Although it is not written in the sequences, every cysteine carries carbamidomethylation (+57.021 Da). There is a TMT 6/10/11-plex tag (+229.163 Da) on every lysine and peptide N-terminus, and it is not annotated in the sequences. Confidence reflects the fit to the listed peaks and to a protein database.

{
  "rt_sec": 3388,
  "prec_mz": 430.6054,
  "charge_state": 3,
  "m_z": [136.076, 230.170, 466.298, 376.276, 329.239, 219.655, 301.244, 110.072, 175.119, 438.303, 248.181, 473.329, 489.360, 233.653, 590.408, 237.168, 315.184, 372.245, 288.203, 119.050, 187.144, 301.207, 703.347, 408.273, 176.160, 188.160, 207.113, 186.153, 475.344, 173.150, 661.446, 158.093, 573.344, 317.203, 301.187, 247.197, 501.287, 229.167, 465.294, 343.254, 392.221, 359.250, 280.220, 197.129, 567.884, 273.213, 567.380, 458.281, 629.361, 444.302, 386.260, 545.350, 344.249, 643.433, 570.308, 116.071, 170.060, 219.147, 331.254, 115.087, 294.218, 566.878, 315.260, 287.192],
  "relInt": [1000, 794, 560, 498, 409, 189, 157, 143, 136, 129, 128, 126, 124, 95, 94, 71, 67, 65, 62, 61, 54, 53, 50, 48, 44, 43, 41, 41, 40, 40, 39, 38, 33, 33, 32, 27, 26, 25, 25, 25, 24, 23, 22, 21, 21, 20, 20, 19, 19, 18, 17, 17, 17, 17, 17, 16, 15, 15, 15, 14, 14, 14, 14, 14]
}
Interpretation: VHYATLK (high, 99%)
Modifications: only the fixed ones
Error: +2.7 ppm
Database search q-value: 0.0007
Organism: Emiliania huxleyi
Neutral mass: 1288.794 Da
Residues whose order the peaks leave open: none
Fragment ions: imm. H at 110.07, imm. Y at 136.08, whole tag at 230.17, b2^2 at 233.65, y3-17^2 at 287.19, a1 at 301.24, b3^2 at 315.18, b1 at 329.24, y1-17 at 359.25, y1 at 376.28, b5-18^2 at 392.22, a2 at 438.30, b2 at 466.30, y2 at 489.36, y3 at 590.41, b3 at 629.36, y4-18 at 643.43, y4 at 661.45

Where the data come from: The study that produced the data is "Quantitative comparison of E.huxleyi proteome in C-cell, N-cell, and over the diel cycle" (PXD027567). Sample source (organism): Emiliania huxleyi. The peptides result from digestion with trypsin. Measured on Q Exactive HF (HCD).